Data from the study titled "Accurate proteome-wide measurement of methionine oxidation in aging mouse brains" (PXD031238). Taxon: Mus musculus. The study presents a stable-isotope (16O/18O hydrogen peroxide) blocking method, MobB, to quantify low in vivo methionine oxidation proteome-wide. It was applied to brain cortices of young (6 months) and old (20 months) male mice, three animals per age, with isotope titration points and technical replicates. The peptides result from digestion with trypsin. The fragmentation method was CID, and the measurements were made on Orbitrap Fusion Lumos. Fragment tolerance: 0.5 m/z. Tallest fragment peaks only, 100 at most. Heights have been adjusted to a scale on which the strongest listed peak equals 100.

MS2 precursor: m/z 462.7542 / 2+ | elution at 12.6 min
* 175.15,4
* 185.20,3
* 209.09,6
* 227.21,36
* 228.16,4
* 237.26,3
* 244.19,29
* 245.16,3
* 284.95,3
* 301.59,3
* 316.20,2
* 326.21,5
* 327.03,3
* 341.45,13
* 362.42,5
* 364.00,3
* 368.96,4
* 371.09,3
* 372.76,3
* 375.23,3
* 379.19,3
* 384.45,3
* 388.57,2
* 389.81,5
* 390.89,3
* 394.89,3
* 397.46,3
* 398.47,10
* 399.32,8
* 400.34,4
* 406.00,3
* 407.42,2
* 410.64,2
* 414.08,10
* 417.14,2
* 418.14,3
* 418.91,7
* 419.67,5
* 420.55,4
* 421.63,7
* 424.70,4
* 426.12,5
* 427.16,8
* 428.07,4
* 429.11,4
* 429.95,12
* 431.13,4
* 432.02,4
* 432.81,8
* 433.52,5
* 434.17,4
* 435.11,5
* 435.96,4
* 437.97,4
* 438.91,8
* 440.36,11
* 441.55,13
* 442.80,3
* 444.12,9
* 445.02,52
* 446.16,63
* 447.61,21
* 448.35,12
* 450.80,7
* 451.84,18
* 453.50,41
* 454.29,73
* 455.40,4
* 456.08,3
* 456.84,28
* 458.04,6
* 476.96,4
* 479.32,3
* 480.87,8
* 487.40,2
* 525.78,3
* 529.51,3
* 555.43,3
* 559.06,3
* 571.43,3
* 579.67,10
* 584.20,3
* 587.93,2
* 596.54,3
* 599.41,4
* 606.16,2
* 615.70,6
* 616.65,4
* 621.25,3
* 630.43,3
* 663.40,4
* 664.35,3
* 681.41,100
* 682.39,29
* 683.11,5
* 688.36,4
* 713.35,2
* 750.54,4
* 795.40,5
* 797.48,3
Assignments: 175.15 (y1) | 227.21 (b2-NH3) | 244.19 (b2) | 341.45 (y7++ or b3) | 453.50 (parent-H2O++) | 681.41 (y7) | 682.39 (y7 isotope) | 750.54 (b8)
Best candidate: SRPPPAGSR (firm)
Formula: C38H65N15O12
Theoretical neutral mass: 923.4937 Da
Error: +0.1 ppm
Intensity explained: 28%
Backbone bonds with an ion: 2 of 8
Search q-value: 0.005
Protein match: Coiled-coil domain-containing protein 177 (Ccdc177, Q3UHB8)
Location: 216-224
Protein's organism: Mus musculus
Order not fixed by the main ion series: S1-R2, P3-S8